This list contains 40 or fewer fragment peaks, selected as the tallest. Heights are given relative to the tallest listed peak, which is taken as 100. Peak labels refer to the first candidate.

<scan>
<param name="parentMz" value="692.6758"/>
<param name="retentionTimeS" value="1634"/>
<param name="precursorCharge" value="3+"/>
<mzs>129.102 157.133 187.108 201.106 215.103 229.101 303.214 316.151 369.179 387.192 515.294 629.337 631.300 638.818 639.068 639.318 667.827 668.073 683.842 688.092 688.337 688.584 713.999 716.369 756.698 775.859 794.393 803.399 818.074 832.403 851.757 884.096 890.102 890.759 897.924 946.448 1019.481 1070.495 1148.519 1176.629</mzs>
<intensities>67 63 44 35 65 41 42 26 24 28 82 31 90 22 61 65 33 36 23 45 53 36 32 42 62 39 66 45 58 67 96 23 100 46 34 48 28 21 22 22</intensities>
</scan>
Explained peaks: [(775.859, "y13++"), (832.403, "y14++ +I"), (897.924, "y15++ +M"), (946.448, "y16++ +P"), (631.300, "y16+++"), (129.102, "y1-H2O"), (157.133, "a2")]
Call: AIPMIYNKMDHEVQGAMK (0.90)
Modifications: none
Chemical formula: C90H146N24O26S3
Theoretical neutral mass: 2075.0002 Da
Protein: Peptidase M16 domain protein (Amuc_0576, B2UPD6)
Organism: Akkermansia muciniphila
Observed mass: 2075.006 Da

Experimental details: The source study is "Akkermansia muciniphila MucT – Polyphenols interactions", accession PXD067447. The origin of the sample is Akkermansia muciniphila ATCC BAA-835. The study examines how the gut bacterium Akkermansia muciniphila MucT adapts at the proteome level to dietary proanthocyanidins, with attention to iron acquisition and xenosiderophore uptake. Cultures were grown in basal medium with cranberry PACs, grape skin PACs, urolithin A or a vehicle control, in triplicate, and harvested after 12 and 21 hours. The sample: strain: MucT (ATCC BAA-835); material: cells; medium: basal medium; treatment: vehicle control; time: 21 h. Digestion protease: trypsin. Instrument = Orbitrap Exploris 480; fragmentation = HCD.